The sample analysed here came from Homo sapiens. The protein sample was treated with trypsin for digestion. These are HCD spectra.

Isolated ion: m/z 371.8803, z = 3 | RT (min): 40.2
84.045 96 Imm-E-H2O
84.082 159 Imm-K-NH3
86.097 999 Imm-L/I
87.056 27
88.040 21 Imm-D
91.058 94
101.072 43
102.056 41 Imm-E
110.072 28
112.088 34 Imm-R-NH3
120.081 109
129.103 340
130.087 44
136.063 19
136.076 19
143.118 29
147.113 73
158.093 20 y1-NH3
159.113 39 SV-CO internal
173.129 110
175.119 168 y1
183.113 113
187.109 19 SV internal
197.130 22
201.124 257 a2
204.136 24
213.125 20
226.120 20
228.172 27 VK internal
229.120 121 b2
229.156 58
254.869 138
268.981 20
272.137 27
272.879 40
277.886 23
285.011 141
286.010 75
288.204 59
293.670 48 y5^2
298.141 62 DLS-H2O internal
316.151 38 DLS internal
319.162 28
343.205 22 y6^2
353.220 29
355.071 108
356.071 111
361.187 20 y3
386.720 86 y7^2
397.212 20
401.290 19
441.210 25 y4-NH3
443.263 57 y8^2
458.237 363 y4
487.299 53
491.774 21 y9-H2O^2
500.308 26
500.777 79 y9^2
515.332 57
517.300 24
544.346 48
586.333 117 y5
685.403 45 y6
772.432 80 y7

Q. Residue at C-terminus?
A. It is arginine (R).

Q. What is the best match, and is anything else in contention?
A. {"IDLSVKPGER": "99%"}

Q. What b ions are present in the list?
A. b2.